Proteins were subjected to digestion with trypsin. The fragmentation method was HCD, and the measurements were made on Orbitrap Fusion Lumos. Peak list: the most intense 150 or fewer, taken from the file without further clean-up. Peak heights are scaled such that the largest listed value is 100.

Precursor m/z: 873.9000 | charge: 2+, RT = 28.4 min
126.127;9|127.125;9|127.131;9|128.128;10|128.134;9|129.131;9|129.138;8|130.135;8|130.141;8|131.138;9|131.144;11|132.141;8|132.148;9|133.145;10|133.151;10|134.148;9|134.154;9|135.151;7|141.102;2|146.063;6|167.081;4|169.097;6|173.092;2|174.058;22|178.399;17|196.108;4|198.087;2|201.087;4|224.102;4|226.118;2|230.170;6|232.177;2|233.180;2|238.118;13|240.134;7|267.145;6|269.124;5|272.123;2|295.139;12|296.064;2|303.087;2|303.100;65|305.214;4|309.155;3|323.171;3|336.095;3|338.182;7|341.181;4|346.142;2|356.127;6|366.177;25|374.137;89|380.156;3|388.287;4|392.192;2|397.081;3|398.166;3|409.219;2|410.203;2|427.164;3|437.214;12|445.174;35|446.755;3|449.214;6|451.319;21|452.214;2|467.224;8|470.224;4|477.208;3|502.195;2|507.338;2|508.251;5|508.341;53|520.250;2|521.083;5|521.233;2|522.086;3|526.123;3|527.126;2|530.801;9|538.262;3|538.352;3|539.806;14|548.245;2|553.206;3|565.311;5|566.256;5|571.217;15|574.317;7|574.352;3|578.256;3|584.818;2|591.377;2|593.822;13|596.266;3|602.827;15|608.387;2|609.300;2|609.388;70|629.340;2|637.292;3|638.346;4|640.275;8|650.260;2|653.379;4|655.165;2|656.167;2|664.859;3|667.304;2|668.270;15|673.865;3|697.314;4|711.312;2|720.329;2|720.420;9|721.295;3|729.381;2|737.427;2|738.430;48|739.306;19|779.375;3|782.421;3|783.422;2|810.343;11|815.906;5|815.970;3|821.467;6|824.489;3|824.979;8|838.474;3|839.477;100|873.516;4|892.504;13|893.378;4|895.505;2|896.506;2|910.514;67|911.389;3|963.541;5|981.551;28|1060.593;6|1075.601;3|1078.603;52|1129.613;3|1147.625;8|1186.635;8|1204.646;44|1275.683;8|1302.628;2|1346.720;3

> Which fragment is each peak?
y5 839.477
b3 374.137
y3 609.388
y6 910.514
b2 303.100
y2 508.341
y8 1078.603
y4 738.430
y10-H3PO4 1204.646
b4 445.174
y7 981.551
b1 174.058
y1 451.319
b8-H3PO4 739.306
b6-H3PO4 571.217
y10-H3PO4++ 602.827
b7-H3PO4 668.270
y8++ 539.806
y6-H2O 892.504
tag reporter 131.144
b9-H3PO4 810.343
tag reporter 133.145
tag reporter 128.128
tag reporter 133.151
tag reporter 132.148
tag reporter 129.131
tag reporter 127.131
y8-H2O++ 530.801
y4-H2O 720.420
tag reporter 134.154
tag reporter 127.125
tag reporter 128.134
tag reporter 126.127
tag reporter 131.138
tag reporter 134.148
tag reporter 129.138
tag reporter 132.141
tag reporter 130.135
y11-H3PO4 1275.683
y9-H3PO4 1147.625
tag reporter 130.141
y9-H3PO4++ 574.317
tag reporter 135.151
PAA internal 240.134
y8-H2O 1060.593
b3-H2O 356.127
y5-H2O 821.467
PA internal 169.097
a1 146.063
y7-H2O 963.541
EA internal 201.087
PAATE internal 470.224
intact tag 305.214
PAAT internal 341.181
y11-H3PO4++ 638.346
y12-H3PO4 1346.720
y12-H3PO4++ 673.865
S[Phospho]PA internal 336.095
b4-H2O 427.164
b10-H3PO4 911.389
AGS[Phospho] internal 296.064
a3 346.142
y3-H2O 591.377
b5 502.195
PA-CO internal 141.102
y10 1302.628
EAA internal 272.123
AT internal 173.092

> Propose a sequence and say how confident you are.
[Acetyl]-MEAAGS[Phospho]PAATETGK[TMTpro], confident

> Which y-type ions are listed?
y1, y2, y3, y4, y5, y6, y7, y8 and y10.